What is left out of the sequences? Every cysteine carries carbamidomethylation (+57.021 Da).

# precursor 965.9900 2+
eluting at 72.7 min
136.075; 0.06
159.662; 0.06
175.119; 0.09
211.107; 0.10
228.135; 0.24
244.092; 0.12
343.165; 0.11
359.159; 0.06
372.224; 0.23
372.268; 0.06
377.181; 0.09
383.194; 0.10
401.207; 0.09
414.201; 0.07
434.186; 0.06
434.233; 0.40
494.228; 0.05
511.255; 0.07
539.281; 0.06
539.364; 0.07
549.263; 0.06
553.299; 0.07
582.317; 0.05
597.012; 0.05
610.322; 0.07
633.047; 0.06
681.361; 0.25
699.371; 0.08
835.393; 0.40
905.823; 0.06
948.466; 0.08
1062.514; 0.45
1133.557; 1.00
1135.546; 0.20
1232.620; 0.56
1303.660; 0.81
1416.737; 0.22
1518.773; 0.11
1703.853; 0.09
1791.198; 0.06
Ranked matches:
1) VQN(+0.98)ATLAVANITNADSATR: very strong, 99%
Modifications: deamidation on N3
Chemical formula: C79H135N25O31
Calculated mass: 1929.9756 Da
Mass error: -5.2 ppm
Explained intensity: 75%
Protein's organism: Homo sapiens
Fragment annotation: 175.119 [y1]; 211.107 [b2-NH3]; 228.135 [b2]; 244.092 [QN(+0.98) internal]; 343.165 [b3]; 414.201 [b4]; 434.233 [y4]; 549.263 [y5]; 610.322 [b6-H2O]; 681.361 [b7-H2O]; 699.371 [b7]; 835.393 [y8]; 948.466 [y9]; 1062.514 [y10]; 1133.557 [y11]; 1232.620 [y12]; 1303.660 [y13]; 1416.737 [y14]; 1703.853 [y17]

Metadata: The biological source of the sample is Homo sapiens. Experimental condition: material: erythroid cells differentiated from umbilical cord blood; fraction: SCX fraction 2; method: label-free, Q Exactive. Proteins were digested with trypsin. Fragment ions were generated by HCD.